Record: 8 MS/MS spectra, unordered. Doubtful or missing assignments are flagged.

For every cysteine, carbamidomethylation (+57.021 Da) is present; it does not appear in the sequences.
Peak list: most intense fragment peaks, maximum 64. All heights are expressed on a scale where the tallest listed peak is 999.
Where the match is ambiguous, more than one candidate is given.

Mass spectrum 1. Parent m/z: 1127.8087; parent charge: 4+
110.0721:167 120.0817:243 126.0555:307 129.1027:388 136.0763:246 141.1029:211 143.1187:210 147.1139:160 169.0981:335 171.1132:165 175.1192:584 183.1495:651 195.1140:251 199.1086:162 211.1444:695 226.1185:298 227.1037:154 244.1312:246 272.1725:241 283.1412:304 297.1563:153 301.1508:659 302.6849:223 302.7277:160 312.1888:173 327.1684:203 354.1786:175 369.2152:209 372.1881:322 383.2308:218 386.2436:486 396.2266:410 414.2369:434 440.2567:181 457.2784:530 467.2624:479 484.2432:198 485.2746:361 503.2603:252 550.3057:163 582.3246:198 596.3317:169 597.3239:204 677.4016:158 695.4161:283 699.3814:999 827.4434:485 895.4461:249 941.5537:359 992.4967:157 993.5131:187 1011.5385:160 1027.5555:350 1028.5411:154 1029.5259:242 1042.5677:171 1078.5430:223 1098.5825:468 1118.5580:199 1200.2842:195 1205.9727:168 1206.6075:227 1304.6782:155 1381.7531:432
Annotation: -
Candidates: unknown

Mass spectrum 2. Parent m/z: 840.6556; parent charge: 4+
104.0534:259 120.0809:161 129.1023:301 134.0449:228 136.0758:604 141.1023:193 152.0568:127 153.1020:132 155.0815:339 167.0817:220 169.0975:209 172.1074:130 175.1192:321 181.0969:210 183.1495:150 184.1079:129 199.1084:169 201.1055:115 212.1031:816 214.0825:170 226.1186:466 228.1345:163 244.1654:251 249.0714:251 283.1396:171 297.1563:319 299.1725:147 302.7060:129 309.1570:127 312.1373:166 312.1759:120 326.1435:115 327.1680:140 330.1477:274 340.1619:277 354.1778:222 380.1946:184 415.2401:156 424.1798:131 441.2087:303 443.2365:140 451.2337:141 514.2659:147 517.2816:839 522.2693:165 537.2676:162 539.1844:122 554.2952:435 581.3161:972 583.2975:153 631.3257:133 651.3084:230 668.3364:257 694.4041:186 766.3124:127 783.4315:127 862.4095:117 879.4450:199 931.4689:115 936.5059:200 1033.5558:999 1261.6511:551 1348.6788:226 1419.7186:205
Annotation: -
Candidates: no peptide assigned

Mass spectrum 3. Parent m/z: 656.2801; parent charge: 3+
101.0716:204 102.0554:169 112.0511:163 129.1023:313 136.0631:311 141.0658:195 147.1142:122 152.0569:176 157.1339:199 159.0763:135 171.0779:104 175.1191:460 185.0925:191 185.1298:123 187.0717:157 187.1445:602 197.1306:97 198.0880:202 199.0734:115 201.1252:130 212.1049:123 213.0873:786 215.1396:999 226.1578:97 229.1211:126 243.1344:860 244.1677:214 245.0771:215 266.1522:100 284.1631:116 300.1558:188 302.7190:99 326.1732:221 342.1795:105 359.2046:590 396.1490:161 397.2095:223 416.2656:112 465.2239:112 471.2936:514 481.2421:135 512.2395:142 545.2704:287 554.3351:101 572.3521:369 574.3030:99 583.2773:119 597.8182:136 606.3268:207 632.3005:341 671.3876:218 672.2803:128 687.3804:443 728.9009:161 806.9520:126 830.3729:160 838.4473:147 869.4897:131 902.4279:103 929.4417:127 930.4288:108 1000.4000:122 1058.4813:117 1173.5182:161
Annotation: -
Candidates: no peptide assigned

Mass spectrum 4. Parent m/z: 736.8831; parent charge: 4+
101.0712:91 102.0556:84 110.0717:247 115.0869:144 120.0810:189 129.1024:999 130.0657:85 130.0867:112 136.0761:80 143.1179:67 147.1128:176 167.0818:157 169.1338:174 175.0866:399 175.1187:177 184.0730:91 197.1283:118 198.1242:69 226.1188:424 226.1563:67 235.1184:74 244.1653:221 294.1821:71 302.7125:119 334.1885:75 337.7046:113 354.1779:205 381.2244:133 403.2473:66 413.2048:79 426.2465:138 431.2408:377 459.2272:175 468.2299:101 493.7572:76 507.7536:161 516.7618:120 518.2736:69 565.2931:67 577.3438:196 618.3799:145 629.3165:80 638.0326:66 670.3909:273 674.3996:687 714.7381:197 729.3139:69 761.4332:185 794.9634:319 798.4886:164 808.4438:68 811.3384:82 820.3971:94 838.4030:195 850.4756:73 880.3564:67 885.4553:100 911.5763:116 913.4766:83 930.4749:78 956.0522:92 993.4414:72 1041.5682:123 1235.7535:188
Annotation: -
Candidates: no confident match

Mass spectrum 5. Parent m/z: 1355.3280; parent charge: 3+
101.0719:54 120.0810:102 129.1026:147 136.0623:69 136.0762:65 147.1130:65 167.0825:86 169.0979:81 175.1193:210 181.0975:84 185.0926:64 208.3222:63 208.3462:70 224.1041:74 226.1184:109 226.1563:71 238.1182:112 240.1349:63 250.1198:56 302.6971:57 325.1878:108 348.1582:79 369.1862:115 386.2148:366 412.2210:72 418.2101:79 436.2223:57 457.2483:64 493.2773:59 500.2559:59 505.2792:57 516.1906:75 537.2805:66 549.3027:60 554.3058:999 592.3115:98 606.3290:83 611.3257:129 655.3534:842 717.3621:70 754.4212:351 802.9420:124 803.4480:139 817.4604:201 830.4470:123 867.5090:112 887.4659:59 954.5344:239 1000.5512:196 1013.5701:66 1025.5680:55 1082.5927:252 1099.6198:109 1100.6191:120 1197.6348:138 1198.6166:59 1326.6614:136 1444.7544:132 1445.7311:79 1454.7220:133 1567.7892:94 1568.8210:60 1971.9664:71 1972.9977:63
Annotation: -
Candidates: no confident match

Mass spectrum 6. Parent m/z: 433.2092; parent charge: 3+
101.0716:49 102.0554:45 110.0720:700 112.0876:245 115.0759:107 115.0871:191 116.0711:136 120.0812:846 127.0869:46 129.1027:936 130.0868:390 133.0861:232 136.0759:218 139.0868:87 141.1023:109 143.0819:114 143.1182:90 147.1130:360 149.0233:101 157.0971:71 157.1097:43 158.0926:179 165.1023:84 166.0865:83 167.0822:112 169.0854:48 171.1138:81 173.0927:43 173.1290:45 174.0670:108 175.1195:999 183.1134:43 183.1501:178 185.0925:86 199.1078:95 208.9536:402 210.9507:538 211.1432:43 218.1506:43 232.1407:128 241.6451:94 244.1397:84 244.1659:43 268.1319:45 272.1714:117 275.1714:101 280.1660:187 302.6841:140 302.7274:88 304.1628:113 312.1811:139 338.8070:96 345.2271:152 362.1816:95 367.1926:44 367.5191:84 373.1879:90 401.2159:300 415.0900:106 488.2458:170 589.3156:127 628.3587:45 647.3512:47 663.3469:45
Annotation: -
Candidates: unidentified

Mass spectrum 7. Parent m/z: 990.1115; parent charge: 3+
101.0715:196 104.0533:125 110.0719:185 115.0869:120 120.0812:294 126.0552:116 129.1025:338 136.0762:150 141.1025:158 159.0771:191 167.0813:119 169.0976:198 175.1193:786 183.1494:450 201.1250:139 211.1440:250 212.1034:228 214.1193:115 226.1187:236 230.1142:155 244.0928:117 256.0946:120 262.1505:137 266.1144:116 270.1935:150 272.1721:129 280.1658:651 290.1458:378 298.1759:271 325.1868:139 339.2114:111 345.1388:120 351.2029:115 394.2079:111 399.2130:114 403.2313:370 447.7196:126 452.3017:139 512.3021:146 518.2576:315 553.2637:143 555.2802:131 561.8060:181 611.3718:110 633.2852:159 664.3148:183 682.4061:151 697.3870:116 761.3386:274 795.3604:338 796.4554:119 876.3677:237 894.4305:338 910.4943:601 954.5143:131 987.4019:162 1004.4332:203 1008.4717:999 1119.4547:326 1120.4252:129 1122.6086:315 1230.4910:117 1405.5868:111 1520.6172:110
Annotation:
175.1193: y(1)
290.1458: y(2)
403.2313: y(3)
518.2576: y(4)
633.2852: y(5)
761.3386: y(6)
876.3677: y(7)
1004.4332: y(8)
1119.4547: y(9)
1405.5868: y(12)
1520.6172: y(13)
270.1935: b(2)
664.3148: b(5)
795.3604: b(6)
894.4305: b(7)
447.7196: b(7)++
1008.4717: b(8)
553.2637: b(9)++
987.4019: y(8)-NH3
1230.4910: y(10)-NH3
339.2114: b(3)-H3PO4
452.3017: b(4)-H3PO4
697.3870: b(6)-H3PO4
796.4554: b(7)-H3PO4
910.4943: b(8)-H3PO4
159.0771: int. SA
183.1494: int. PL-CO
201.1250: int. LS
211.1440: int. PL
212.1034: int. NP
214.1193: int. VN
230.1142: int. SAA
244.0928: int. QD
280.1658: int. PLS-H2O
298.1759: int. PLS
325.1868: int. NPL
345.1388: int. SAAD
555.2802: int. PLSAAD
101.0715: immonium Q
104.0533: immonium M
Candidates:
1. RLS(+79.97)LNMVNPLSAADSAQDQDQDDIDR selected as M+1 (confidence 99%)
Molecular formula: C116H192N37O50PS
Residues whose order the peaks leave open: R1-L2, S3-N5, L10-A13, S15-Q17

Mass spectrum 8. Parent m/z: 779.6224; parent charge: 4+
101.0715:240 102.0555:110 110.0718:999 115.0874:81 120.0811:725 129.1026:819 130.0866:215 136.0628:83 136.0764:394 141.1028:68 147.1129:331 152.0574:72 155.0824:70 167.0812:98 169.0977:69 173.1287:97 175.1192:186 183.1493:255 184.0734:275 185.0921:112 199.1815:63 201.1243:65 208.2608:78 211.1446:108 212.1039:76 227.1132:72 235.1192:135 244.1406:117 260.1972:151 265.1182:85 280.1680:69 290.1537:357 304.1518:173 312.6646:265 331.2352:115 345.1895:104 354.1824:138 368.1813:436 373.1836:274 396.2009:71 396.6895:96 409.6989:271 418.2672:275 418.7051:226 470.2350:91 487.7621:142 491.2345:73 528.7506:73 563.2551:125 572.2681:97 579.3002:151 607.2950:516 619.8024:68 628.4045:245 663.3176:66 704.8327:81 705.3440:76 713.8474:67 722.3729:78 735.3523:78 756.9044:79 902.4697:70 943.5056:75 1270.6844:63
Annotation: -
Candidates: no reliable match

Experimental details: This one is from Neurospora crassa. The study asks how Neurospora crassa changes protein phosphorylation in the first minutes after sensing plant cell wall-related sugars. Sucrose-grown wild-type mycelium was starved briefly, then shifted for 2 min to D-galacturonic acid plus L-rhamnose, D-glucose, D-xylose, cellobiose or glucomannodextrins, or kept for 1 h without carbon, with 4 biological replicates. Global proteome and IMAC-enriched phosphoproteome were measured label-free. Data were collected on Q Exactive.